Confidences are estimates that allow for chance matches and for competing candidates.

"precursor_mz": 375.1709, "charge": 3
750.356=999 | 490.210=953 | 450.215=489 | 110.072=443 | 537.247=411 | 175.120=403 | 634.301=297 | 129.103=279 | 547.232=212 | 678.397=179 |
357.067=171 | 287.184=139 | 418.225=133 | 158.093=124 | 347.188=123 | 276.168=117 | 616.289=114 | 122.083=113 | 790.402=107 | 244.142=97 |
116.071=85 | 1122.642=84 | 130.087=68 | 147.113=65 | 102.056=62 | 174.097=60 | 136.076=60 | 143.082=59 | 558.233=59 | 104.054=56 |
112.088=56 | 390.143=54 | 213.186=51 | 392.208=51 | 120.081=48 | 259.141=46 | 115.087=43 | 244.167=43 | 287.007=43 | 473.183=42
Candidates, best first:
1. RSMDPSC[Propionamide]TR (prob. 0.90)
Chemical formula: C42H74N16O16S2
Monoisotopic mass: 1122.4910 Da
Bonds covered: 6 of 8
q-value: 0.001
Taxon: Mus musculus
Order not shown by the fragments: R1-S2, M3-D4
Explained peaks: 104.054 -> immonium M; 112.088 -> immonium R-NH3; 158.093 -> y1-NH3; 175.120 -> y1; 244.142 -> b2; 259.141 -> y2-NH3; 276.168 -> y2; 347.188 -> a3; 450.215 -> y3; 473.183 -> b4-NH3; 490.210 -> b4; 537.247 -> y4; 616.289 -> y5-H2O; 634.301 -> y5

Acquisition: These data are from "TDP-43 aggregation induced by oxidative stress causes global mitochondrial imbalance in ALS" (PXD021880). The specimen is from Mus musculus. enzyme=trypsin. Run on Q Exactive HF. Note that fragments of known charge are reported as if singly charged.